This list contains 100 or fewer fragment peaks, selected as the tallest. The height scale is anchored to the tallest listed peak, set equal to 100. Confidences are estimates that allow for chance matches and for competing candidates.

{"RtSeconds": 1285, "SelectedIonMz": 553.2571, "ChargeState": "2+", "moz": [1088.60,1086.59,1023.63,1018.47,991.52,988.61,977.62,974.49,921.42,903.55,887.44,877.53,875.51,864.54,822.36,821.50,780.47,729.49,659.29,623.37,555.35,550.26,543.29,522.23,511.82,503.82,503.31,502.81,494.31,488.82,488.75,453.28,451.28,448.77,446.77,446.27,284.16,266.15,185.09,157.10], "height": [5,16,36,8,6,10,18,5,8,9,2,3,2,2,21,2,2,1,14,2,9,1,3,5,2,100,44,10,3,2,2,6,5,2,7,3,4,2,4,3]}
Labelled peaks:
mz,ion
157.10,a2
185.09,b2
266.15,b3-H2O
284.16,b3
522.23,y4
659.29,y5
822.36,y6
921.42,y7
1018.47,y8
First choice: SPVYHSREM 99%
Modifications: none
Molecular formula: C47H72N14O15S
Monoisotopic mass: 1104.5022 Da
Explained intensity: 18%

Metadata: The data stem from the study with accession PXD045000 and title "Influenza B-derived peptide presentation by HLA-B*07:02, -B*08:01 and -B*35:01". The sample was sourced from Homo sapiens. Experimental condition: strain: C1R.B*07:02; material: B-lymphoblastoid cells; genotype: transfected with HLA-B*07:02; treatment: uninfected; extract: HLA class I peptides immunopurified with W6/32 antibody; fraction: pool 7. Undigested sample; no protease applied. The measurements were made on Q Exactive.